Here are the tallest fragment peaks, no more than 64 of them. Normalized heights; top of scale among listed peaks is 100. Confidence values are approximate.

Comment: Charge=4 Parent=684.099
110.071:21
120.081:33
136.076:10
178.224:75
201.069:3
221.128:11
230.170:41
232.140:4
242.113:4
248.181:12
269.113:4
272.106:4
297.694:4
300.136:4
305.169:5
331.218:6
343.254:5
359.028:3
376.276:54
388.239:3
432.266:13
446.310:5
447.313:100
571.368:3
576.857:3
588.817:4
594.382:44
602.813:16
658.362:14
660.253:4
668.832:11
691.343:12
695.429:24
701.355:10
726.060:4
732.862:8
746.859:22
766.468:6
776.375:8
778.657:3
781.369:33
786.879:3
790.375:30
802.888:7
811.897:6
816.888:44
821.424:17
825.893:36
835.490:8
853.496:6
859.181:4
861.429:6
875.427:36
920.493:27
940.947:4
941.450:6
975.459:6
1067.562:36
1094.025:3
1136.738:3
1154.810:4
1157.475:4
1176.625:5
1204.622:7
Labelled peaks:
376.276	y1
447.313	y2
594.382	y3
297.694	y3++
695.429	y4
766.468	y5
853.496	y6
331.218	b1
432.266	b2
658.362	b4
821.424	b5
920.493	b6
1067.562	b7
1204.622	b8
602.813	b8++
746.859	b10++
790.375	b11++
825.893	b12++
875.427	b13++
940.947	b14++
835.490	y6-H2O
1094.025	y17-H2O++
781.369	b11-H2O++
816.888	b12-H2O++
975.459	b15-H2O++
1176.625	a8
110.071	Imm-H
120.081	Imm-F
136.076	Imm-Y
230.170	cleaved tag
941.450	b14++ isotope
Best hit: (tmt)-TTPEYVFHC(cam)QSAVMSATFAK(tmt)
Assignment confidence: high
Next best: none
PTMs: a TMT 6/10/11-plex tag on the N-terminus, carbamidomethylation on C9 and a TMT 6/10/11-plex tag on K20; Chemical formula: C117[13C]8H191N27[15N]2O35S2; Theoretical neutral mass: 2732.3708 Da; Share of listed intensity explained: 74%; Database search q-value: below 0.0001; Protein match: Cytoplasmic dynein 1 intermediate chain 2 (Dync1i2, O88487); Location: 297-316; Organism: Mus musculus; Order not shown by the fragments: P3-E4, C9-Q10

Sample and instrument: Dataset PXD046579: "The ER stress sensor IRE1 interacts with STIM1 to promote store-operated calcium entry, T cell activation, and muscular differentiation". Organism(s): Mus musculus. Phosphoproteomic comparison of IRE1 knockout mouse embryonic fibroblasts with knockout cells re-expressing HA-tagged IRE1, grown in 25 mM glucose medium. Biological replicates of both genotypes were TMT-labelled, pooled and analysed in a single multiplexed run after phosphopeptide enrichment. Proteolysis was carried out with trypsin. Mass spectrometer Orbitrap Fusion Lumos, fragmentation HCD.